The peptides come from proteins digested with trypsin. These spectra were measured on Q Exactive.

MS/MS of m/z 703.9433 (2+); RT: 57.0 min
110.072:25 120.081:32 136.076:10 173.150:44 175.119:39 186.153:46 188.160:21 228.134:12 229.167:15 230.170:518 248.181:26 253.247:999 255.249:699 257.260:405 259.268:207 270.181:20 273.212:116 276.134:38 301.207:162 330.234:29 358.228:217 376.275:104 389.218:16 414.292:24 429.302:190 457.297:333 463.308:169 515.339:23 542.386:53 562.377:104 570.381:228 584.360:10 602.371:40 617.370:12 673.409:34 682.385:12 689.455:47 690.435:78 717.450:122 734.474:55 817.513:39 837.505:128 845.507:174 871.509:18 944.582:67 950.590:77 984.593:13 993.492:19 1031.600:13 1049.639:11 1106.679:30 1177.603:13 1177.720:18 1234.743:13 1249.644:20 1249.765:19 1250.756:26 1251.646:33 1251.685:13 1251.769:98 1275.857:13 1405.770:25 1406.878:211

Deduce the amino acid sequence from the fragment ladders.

Charge 2+ and m/z 703.9433 put the neutral mass of the precursor at 1405.872 Da.

y-ion series, C-terminus onward, starting at 19.018 (water plus a proton):
y1 376.275: +357.257 = K(+229.16)
y2 463.308: +87.033 = S
y3 562.377: +99.069 = V
y4 690.435: +128.058 = Q
y5 837.505: +147.070 = F
y6 950.590: +113.085 = L/I
y(n) 1106.679: +156.089 = possibly R, or G + V (order not shown)
Delta (MH+ - last y): 300.20 = A with the terminal +229.16

Reading from the N-terminal end, the b series starts at a proton (1.007):
b1 301.207: +300.200 = A with the terminal +229.16
b2 358.228: +57.021 = G
b3 457.297: +99.069 = V
b4 570.381: +113.084 = L/I
b5 717.450: +147.069 = F
b6 845.507: +128.057 = Q
b7 944.582: +99.075 = V
b8 1031.600: +87.018 = S
Last b -> MH+ - H2O (whole peptide): 357.27 = K(+229.16)

The peptide [+229.1629]-AGVIFQVSK[+229.1629] is the match, with a theoretical mass of 1405.870 Da. The mass differences alone cannot distinguish L from I.

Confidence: 99%
Identified fragments: whole tag 230.170 | b3+ 457.297 | b4+ 570.381 | b2+ 358.228 | prec+ 1406.878 | a3+ 429.302 | b6+ 845.507 | y2+ 463.308 | b1+ 301.207 | y5+ 837.505 | b5+ 717.450 | a1+ 273.212 | y1+ 376.275 | y3+ 562.377 | y4+ 690.435 | y6+ 950.590 | b7+ 944.582 | a4+ 542.386 | a5+ 689.455 | a6+ 817.513 | y4-NH3+ 673.409 | imm. F 120.081 | y8+ 1106.679 | a2+ 330.234 | int. GVI 270.181 | int. IFQ 389.218 | b8+ 1031.600